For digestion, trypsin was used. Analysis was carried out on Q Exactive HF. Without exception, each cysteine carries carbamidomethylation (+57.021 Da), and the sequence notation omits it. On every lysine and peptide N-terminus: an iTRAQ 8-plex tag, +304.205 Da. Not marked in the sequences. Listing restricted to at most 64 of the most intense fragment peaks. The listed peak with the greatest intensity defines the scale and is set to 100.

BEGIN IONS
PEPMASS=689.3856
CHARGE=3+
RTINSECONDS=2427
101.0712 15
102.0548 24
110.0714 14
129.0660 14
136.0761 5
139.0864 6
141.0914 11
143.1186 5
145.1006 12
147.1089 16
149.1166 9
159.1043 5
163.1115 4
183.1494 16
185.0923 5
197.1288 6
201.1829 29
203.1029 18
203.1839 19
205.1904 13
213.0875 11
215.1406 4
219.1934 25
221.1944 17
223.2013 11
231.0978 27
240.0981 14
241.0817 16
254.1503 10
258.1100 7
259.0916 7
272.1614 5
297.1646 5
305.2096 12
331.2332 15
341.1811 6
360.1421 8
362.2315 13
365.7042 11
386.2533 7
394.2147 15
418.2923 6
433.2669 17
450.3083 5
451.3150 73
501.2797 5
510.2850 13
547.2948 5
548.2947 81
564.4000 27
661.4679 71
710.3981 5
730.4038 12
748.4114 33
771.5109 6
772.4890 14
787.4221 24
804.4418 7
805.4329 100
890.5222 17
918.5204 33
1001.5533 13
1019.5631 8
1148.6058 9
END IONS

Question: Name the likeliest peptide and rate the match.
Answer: GADLSGITEEQPLK
Confidence in the match: almost certain

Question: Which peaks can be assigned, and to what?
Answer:
805.4329: b(6)
548.2947: b(3)
451.3150: y(1)
748.4114: b(5)
918.5204: b(7)
231.0978: internal-TE
564.4000: y(2)
787.4221: b(6)-H2O
102.0548: E immonium
203.1029: internal-TE-CO
433.2669: b(2)
890.5222: a(7)
241.0817: internal-EE-H2O
101.0712: Q immonium
331.2332: y(3)^2+
772.4890: y(4)-NH3
240.0981: internal-EQ-H2O
362.2315: b(1)
1001.5533: b(8)-H2O
305.2096: intact tag
730.4038: b(5)-H2O
213.0875: internal-TE-H2O
254.1503: internal-GIT-H2O
1148.6058: b(9)
1019.5631: b(8)
259.0916: internal-EE
258.1100: internal-EQ
272.1614: internal-GIT